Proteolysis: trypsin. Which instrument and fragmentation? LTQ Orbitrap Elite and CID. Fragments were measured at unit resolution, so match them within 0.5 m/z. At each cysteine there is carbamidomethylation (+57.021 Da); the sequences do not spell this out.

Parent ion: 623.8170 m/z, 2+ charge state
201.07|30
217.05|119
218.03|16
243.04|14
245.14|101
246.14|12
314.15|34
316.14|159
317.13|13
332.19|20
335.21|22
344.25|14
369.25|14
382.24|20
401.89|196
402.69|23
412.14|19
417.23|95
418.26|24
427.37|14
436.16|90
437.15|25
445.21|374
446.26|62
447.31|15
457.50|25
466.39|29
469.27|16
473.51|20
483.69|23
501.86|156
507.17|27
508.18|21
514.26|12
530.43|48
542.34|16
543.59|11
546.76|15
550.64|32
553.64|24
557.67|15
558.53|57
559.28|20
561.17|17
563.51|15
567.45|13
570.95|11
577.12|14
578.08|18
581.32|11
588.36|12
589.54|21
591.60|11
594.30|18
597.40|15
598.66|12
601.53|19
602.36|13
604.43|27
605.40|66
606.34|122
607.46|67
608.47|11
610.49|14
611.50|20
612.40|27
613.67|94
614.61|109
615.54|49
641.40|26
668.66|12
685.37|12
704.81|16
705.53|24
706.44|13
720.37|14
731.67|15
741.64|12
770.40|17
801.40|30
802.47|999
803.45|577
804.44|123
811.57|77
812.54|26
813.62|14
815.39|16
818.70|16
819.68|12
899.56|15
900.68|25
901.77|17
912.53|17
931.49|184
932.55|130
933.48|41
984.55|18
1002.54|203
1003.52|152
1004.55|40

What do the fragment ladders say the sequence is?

Given a precursor m/z of 623.8170 and a charge of 2+, the neutral mass equals 1245.619 Da.

From a start of water plus a proton (19.018), the y ions read from the C-terminal end:
y2 335.21: +316.19 = a gap consistent with C(+57.02) + R
y3 436.16: +100.95 = T
y? 606.34: +170.18 = a gap consistent with A + V, or G + L/I
y? 705.53: +99.19 = V
y? 802.47: +96.94 = P
y? 931.49: +129.02 = E
y? 1002.54: +71.05 = A
MH+ - last y ion: 244.09 = a gap consistent with D + E, or F + P, or L/I + M, or M(+15.99) + P

Reading from the N-terminal end, the b series starts at a proton (1.007):
b2 245.14: +244.13 = a gap consistent with D + E, or F + P, or L/I + M, or M(+15.99) + P
b3 316.14: +71.00 = A
b4 445.21: +129.07 = E
b6 641.40: +196.19 = a gap consistent with P + V
b? 811.57: +170.17 = a gap consistent with A + V, or G + L/I
Whole peptide (MH+, less water) minus the last b ion: 417.05 = an open gap

What the steps support is [244.13 Da]AEPV[170.17 Da]T[316.19 Da]; they leave the rest open.

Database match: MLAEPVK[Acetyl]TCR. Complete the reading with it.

Gap 244.13 -> ML (244.125)
Gap 170.17 -> K[Acetyl] (170.106)
Gap 316.19 -> C[Carbamidomethyl]R (316.132)
Its calculated mass is 1245.621 Da, and the precursor gives 1245.619.

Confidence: 0.99
Peak labels: 335.21 (y_2), 436.16 (y_3), 606.34 (y_4), 705.53 (y_5), 802.47 (y_6), 401.89 (y_6^2), 931.49 (y_7), 466.39 (y_7^2), 1002.54 (y_8), 501.86 (y_8^2), 245.14 (b_2), 316.14 (b_3), 445.21 (b_4), 641.40 (b_6), 811.57 (b_7), 217.05 (a_2), 417.23 (a_4), 614.61 (precursor-18^2), 437.15 (y_3+i), 446.26 (b_4+i), 706.44 (y_5+i), 803.45 (y_6+i), 812.54 (b_7+i), 932.55 (y_7+i), 1003.52 (y_8+i)